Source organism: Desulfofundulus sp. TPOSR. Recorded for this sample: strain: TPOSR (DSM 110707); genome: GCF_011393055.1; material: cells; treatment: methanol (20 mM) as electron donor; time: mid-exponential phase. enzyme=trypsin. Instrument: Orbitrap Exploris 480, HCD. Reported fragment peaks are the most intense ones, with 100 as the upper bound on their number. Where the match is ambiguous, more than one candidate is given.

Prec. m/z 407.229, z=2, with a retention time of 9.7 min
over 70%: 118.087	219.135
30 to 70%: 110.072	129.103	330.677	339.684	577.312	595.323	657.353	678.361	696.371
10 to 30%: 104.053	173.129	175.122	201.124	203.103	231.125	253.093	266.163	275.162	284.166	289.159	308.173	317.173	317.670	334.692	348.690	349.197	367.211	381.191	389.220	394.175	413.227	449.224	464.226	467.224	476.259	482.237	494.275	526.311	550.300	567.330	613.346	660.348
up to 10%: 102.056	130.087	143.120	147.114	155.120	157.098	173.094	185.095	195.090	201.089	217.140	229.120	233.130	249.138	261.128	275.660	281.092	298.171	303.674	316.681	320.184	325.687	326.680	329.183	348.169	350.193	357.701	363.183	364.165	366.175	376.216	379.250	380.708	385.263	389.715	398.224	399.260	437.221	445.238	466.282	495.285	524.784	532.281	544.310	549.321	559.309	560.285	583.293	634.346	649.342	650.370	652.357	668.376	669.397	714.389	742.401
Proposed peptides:
1. KHDLTTV | probable
Modified residues: none
Elemental formula: C35H60N10O12
Calculated mass: 812.4392 Da
Bonds covered: 5 of 6
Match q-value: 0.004
Source protein: Acetyl-CoA synthetase (SAMN02745219_02866, A0A1M6KFQ1)
Peptide ends: one end was not made by the enzyme
Explained peaks: 110.072 = immonium H, 118.087 = y1, 201.124 = y2-H2O, 219.135 = y2, 249.138 = b2-NH3, 266.163 = b2, 289.159 = b5-H2O²⁺, 320.184 = y3, 339.684 = b6-H2O²⁺, 348.690 = b6²⁺, 363.183 = b3-H2O, 364.165 = b3-NH3, 381.191 = b3, 398.224 = p-H2O²⁺, 466.282 = a4, 476.259 = b4-H2O, 494.275 = b4, 567.330 = a5, 577.312 = b5-H2O, 595.323 = b5, 668.376 = a6, 678.361 = b6-H2O, 696.371 = b6